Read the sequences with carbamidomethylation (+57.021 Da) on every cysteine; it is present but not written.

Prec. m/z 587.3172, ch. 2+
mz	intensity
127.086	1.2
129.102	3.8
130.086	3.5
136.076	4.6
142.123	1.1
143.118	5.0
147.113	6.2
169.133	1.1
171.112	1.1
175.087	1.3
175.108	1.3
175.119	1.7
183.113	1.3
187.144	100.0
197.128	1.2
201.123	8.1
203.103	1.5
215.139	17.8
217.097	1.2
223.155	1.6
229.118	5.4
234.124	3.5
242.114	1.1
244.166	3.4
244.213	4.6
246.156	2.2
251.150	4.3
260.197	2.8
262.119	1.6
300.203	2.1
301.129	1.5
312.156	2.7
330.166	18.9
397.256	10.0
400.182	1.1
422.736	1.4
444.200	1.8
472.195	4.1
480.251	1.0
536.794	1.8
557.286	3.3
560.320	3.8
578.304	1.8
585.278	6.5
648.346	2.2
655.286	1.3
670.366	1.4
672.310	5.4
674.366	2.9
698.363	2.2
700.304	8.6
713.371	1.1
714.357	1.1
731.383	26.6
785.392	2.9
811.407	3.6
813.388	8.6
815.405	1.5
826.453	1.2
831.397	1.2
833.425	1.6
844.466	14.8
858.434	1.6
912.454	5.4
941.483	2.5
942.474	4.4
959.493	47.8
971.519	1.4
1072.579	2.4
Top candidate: TLDLGNYHLK
Probability correct: 0.99
Not ruled out: -
Modified residues: none; Mass error: +0.7 ppm; Explained intensity: 77%; Bonds covered: 9 of 9; Protein: Type A flavoprotein, putative (EHI_096710, B1N2F9); Species: Entamoeba histolytica; Residues the ladder does not order: none
Fragment assignments:
m/z 129.102: y1-H2O+
m/z 130.086: y1-NH3+
m/z 136.076: immonium Y
m/z 143.118: internal-LG-CO
m/z 147.113: y1+
m/z 171.112: internal-LG
m/z 187.144: a2+
m/z 197.128: b2-H2O+
m/z 201.123: internal-LD-CO
m/z 215.139: b2+
m/z 223.155: internal-HL-CO
m/z 229.118: internal-LD
m/z 251.150: internal-HL
m/z 260.197: y2+
m/z 301.129: internal-YH
m/z 312.156: b3-H2O+
m/z 330.166: b3+
m/z 397.256: y3+
m/z 400.182: internal-DLGN
m/z 422.736: y7++
m/z 472.195: internal-GNYH
m/z 480.251: y8++
m/z 536.794: y9++
m/z 560.320: y4+
m/z 674.366: y5+
m/z 714.357: y6-NH3+
m/z 731.383: y6+
m/z 844.466: y7+
m/z 941.483: y8-H2O+
m/z 942.474: y8-NH3+
m/z 959.493: y8+
m/z 1072.579: y9+

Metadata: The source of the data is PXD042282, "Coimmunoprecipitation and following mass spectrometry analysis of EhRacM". In terms of species, the sample is from Entamoeba histolytica HM-1:IMSS. Sample details: strain: HM-1:IMSS; material: trophozoites; genotype: HA-EhRacM overexpression; treatment: DSP crosslinking; medium: BIS medium; extract: anti-HA co-immunoprecipitation eluate. The digest was prepared with trypsin. Measurements were performed with Orbitrap Fusion Lumos as the instrument.